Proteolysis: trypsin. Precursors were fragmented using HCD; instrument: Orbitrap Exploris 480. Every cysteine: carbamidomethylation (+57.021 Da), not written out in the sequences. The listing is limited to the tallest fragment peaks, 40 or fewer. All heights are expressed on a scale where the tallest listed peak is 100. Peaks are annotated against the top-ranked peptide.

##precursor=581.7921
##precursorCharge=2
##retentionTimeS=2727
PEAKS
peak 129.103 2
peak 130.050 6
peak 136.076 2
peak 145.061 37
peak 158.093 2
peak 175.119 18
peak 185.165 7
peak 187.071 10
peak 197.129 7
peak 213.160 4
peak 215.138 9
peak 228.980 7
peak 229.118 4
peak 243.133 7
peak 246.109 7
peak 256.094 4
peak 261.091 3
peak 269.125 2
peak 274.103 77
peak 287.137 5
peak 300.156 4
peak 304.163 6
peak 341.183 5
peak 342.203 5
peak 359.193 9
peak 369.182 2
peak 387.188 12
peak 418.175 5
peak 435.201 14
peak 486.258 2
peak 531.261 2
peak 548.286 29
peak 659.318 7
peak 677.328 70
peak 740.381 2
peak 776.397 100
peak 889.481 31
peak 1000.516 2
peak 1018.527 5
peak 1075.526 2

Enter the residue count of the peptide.
It has 10 residues.

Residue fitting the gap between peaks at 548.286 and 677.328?
They sit 129.042 apart, and that matches glutamate (E) (residue mass 129.043).

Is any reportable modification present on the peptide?
No modifications to list.

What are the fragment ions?
y6 = 776.397; b3 = 274.103; y5 = 677.328; b2 = 145.061; y7 = 889.481; y4 = 548.286; y1 = 175.119; y3 = 435.201; b4 = 387.188; int GE = 187.071; int EI-CO = 215.138; a4 = 359.193; y5-H2O = 659.318; int IV-CO = 185.165; int EI = 243.133; a3 = 246.109; y2 = 304.163; y3-NH3 = 418.175; y8 = 1018.527; int EIV = 342.203; y2-NH3 = 287.137; int GEI = 300.156; b3-H2O = 256.094; int IV = 213.160; int VE = 229.118; int ME = 261.091; b5 = 486.258; y1-NH3 = 158.093; y4-NH3 = 531.261; y8-H2O = 1000.516

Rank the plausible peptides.
SGEIVEIMER [99%]

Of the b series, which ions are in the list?
b2, b3, b4 and b5.

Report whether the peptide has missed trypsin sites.
No missed sites.

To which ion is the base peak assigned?
The m/z 776.397 peak is y6, meaning the last 6 residues (VEIMER), charge 1+.